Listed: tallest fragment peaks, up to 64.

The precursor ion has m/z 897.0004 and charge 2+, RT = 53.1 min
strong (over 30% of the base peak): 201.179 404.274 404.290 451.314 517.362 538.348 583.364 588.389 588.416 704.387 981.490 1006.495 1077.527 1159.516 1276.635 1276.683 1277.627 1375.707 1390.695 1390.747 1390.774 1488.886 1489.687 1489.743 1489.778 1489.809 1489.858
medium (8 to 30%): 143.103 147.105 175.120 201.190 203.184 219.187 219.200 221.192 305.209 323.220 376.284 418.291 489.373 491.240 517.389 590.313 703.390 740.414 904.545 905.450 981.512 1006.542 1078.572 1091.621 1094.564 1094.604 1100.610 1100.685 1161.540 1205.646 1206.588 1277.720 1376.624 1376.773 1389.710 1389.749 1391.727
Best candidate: [iTRAQ8plex]-VLAQATSDLVNAMR
Estimated probability: 0.99
Other contenders: none close
PTMs: an iTRAQ 8-plex tag on the N-terminus | Calculated mass: 1791.9820 Da | Intensity explained: 21% | Bonds covered: 9 of 13 | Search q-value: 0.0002 | Source protein: Talin 2 (TLN2, A0ABI7ZL41) | Residues: 831-844 | Neutral mass: 1791.986 Da | Residues whose order the peaks leave open: A3-Q4, S7-D8, N11-M13
Labelled peaks: {"404.274": "b1", "517.362": "b2", "1276.635": "y12", "1077.527": "y10", "1006.495": "y9", "703.390": "y6", "1389.710": "y13", "491.240": "y4", "175.120": "y1", "590.313": "y5", "905.450": "y8", "489.373": "a2", "305.209": "intact tag", "376.284": "a1"}

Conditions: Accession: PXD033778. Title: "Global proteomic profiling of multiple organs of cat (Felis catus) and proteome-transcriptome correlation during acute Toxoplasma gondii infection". Sample organism: Felis catus. Sample conditions: time: 7 days post-infection. Protease for the digest: trypsin. The instrument was TripleTOF 5600.